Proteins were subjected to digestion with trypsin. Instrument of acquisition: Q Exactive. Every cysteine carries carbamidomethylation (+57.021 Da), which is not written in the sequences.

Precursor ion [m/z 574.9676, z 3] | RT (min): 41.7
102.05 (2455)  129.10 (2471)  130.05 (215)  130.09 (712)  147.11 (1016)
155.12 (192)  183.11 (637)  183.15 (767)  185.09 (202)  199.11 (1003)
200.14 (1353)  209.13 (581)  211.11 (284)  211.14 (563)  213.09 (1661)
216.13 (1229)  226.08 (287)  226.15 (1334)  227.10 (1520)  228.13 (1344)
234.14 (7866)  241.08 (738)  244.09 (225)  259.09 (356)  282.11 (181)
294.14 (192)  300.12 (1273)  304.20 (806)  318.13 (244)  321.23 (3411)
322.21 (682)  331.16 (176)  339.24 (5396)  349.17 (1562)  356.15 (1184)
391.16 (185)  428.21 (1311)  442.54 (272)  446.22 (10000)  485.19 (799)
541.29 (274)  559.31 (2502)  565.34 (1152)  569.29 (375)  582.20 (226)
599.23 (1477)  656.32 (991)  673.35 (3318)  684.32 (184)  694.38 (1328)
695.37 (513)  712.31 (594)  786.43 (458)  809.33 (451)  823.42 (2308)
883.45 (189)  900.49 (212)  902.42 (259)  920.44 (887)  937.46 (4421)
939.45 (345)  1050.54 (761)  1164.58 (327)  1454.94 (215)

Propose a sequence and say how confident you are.
#1 KPIPEEENLNLPDSK, 99%

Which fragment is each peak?
mz,ion
102.05,E immonium
129.10,y1-H2O
130.09,y1-NH3
147.11,y1
183.15,internal PI-CO
185.09,internal PD-CO
199.11,internal PE-CO
200.14,internal NL-CO
209.13,b2-NH3
211.14,internal PI
213.09,internal PD
216.13,y2-H2O
226.08,internal EN-H2O
226.15,b2
227.10,internal PE
228.13,internal NL
234.14,y2
241.08,internal EE-H2O
244.09,internal EN
259.09,internal EE
282.11,internal PDS-H2O
300.12,internal PDS
321.23,b3-H2O
322.21,b3-NH3
331.16,y3-H2O
339.24,b3
349.17,y3
356.15,internal PEE
428.21,y4-H2O
446.22,y4
485.19,internal PEEE
541.29,y5-H2O
559.31,y5
565.34,b5
569.29,precursor-NH3+++
599.23,internal PEEEN
656.32,y6-NH3
673.35,y6
684.32,y12-NH3++
694.38,b6
712.31,internal PEEENL
786.43,y7
823.42,b7
883.45,y8-NH3
920.44,b8-NH3
937.46,b8
1050.54,b9

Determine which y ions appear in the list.
y1, y2, y3, y4, y5, y6 and y7.